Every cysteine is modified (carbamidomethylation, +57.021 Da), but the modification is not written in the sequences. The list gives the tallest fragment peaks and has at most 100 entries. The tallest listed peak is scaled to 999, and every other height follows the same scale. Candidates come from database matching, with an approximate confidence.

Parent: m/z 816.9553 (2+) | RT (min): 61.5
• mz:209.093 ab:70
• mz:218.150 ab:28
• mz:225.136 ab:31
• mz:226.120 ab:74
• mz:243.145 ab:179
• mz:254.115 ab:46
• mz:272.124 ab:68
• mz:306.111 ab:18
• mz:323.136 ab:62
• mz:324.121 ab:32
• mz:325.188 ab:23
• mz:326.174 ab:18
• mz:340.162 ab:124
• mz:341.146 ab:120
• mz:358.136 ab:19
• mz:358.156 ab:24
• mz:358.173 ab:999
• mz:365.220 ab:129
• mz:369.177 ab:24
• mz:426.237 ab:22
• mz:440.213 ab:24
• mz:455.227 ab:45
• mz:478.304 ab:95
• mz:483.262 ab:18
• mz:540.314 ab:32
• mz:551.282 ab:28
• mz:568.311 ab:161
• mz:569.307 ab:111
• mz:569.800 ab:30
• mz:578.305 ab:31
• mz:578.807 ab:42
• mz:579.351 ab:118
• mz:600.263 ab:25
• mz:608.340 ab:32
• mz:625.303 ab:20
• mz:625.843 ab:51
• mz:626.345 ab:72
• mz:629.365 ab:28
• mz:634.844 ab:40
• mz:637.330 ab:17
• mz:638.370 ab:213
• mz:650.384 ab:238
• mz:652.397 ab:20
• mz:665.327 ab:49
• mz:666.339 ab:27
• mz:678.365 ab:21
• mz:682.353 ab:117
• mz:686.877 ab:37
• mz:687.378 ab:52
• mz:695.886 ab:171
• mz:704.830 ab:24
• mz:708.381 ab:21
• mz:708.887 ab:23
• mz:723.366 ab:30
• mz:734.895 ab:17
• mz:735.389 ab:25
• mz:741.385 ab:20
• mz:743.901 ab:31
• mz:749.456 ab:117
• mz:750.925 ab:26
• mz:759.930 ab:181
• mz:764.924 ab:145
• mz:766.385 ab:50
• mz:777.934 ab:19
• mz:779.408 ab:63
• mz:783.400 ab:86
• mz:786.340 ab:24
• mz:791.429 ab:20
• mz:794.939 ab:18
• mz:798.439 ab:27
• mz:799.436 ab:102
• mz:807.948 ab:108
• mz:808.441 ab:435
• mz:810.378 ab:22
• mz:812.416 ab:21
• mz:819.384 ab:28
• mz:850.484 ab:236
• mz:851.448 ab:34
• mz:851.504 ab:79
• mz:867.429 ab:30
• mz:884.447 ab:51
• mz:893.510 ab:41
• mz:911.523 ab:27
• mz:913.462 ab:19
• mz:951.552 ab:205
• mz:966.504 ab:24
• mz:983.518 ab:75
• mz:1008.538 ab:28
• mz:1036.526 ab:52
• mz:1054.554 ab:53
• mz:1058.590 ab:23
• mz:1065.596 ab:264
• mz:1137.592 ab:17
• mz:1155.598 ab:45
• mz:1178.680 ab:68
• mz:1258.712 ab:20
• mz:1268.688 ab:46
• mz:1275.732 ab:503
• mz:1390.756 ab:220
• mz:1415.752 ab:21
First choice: NKDPINTTVATLFAK
How sure: 0.99
Modifications: none
Calculated mass: 1631.8883 Da
Mass error: +4.8 ppm
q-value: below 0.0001
Order not shown by the fragments: none
Assigned peaks:
218.15,y2
365.22,y3
478.30,y4
579.35,y5
650.38,y6
749.46,y7
951.55,y9
1065.60,y10
1178.68,y11
1275.73,y12
638.37,y12^2
1390.76,y13
695.89,y13^2
759.93,y14^2
243.15,b2
358.17,b3
455.23,b4
568.31,b5
682.35,b6
783.40,b7
884.45,b8
983.52,b9
1054.55,b10
1155.60,b11
578.31,b11^2
1268.69,b12
634.84,b12^2
1415.75,b13
708.38,b13^2
743.90,b14^2
1258.71,y12-17
629.37,y12-18^2
686.88,y13-18^2
750.93,y14-18^2
225.14,b2-18
226.12,b2-17
340.16,b3-18
341.15,b3-17
551.28,b5-17
665.33,b6-17
867.43,b8-17
483.26,b9-18^2
1137.59,b11-18
625.84,b12-18^2
734.90,b14-18^2
735.39,b14-17^2
540.31,a5
807.95,precursor-18^2
808.44,precursor-17^2
325.19,internal PIN
326.17,internal DPI
426.24,internal PINT
440.21,internal DPIN
578.81,b11^2 M+1
626.35,b12-18^2 M+1
687.38,y13-18^2 M+1
708.89,b13^2 M+1

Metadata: The sample is from Adineta vaga. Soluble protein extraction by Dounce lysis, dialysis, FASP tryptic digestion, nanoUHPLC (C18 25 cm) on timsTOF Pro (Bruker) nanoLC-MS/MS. Conditions of this sample: material: whole animal soluble protein extract. The protein sample was treated with trypsin for digestion. Acquisition instrument: timsTOF Pro.